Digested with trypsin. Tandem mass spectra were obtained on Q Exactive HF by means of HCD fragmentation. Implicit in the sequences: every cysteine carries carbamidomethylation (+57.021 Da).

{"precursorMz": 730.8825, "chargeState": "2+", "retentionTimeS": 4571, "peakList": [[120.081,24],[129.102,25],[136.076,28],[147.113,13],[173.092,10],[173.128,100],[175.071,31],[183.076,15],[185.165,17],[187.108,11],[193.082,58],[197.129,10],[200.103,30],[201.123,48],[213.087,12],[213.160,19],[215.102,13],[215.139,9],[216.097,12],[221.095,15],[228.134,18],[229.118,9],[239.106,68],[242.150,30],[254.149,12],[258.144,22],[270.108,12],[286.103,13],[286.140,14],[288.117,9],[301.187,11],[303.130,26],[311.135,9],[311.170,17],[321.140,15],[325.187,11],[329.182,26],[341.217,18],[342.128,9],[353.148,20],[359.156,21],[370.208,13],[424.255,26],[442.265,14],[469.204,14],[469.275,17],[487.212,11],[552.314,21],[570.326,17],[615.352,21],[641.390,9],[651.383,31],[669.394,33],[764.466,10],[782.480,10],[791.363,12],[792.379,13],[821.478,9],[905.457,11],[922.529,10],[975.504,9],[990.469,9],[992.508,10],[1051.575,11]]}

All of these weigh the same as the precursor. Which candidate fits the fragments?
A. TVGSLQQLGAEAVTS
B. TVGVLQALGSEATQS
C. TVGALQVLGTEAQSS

Choice C (TVGALQVLGTEAQSS).

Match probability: 99%
Annotated peaks:
  173.128 a(2)
  175.071 y(2)-H2O
  185.165 internal VL-CO
  193.082 y(2)
  200.103 internal AQ
  201.123 b(2)
  213.160 internal VL
  216.097 internal QS
  228.134 internal QV
  242.150 internal LQ
  258.144 b(3)
  270.108 internal GTE-H2O
  288.117 internal GTE
  301.187 a(4)
  303.130 y(3)-H2O
  311.170 b(4)-H2O
  321.140 y(3)
  329.182 b(4)
  341.217 internal LQV
  359.156 internal GTEA
  370.208 internal GALQ
  424.255 b(5)-H2O
  442.265 b(5)
  552.314 b(6)-H2O
  570.326 b(6)
  651.383 b(7)-H2O
  669.394 b(7)
  764.466 b(8)-H2O
  782.480 b(8)
  792.379 y(8)
  922.529 b(10)-H2O
  1051.575 b(11)-H2O